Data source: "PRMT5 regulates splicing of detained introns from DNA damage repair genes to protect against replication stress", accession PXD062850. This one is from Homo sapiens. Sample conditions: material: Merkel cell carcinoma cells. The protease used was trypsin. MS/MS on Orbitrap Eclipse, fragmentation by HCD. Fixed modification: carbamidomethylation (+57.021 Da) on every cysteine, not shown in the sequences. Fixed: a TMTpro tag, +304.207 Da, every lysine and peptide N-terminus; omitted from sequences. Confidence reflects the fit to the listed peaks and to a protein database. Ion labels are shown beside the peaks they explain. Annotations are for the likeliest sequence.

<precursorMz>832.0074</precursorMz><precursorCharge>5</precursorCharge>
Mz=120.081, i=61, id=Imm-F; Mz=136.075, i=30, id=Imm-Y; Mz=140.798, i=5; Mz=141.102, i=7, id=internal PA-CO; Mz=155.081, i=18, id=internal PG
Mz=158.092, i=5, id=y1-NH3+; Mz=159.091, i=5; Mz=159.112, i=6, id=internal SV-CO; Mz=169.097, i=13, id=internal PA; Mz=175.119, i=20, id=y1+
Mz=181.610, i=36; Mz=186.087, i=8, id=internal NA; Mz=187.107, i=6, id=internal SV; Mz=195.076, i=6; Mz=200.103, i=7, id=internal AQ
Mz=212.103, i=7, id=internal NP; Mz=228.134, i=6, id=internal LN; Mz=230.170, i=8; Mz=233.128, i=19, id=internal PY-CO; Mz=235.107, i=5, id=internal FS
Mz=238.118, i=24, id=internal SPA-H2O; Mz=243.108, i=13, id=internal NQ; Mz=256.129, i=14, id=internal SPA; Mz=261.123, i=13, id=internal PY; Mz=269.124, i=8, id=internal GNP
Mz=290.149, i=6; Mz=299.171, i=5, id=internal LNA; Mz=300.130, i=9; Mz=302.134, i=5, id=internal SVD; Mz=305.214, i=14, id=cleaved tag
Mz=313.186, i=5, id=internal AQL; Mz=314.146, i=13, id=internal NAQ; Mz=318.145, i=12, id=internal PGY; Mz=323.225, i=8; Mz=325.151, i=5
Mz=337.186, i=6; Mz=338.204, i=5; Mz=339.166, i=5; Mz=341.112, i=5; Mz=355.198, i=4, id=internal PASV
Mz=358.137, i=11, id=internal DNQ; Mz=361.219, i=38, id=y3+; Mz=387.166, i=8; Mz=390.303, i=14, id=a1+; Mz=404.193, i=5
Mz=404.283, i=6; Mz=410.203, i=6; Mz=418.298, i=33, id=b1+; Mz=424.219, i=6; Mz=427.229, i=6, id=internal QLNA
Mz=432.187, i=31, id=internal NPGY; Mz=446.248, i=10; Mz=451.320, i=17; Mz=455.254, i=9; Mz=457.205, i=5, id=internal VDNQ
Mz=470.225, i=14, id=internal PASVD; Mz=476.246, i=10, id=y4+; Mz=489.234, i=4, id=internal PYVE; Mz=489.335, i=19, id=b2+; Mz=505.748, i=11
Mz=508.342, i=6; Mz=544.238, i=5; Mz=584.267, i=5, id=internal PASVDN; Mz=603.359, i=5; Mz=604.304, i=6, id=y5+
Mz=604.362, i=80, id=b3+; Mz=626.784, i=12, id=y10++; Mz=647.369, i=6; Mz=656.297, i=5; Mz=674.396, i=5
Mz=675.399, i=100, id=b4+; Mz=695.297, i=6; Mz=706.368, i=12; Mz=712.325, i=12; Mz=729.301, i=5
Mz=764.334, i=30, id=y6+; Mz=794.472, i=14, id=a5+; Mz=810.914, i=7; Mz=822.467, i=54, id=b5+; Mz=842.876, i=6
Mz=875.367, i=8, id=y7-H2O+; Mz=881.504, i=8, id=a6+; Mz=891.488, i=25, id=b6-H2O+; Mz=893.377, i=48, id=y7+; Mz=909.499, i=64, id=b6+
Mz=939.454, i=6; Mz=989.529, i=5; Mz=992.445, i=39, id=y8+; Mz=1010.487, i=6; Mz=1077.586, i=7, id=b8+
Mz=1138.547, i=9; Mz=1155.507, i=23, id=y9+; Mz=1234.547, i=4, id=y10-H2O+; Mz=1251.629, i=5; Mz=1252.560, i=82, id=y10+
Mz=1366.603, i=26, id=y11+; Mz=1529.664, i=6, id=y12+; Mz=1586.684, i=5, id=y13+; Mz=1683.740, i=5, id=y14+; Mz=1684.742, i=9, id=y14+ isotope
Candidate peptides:
1. IADAFSPASVDNQLNAQLAAGNPGYNPYVECQDSVR, 99%
PTMs: only the fixed ones
Elemental formula: C173[13C]7H276N48[15N]2O61S
Calculated monoisotopic mass: 4154.9928 Da
Bonds covered: 20 of 35
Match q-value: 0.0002
Protein's organism: Homo sapiens
Order taken from the database: P7-A8, S9-N22, S34-V35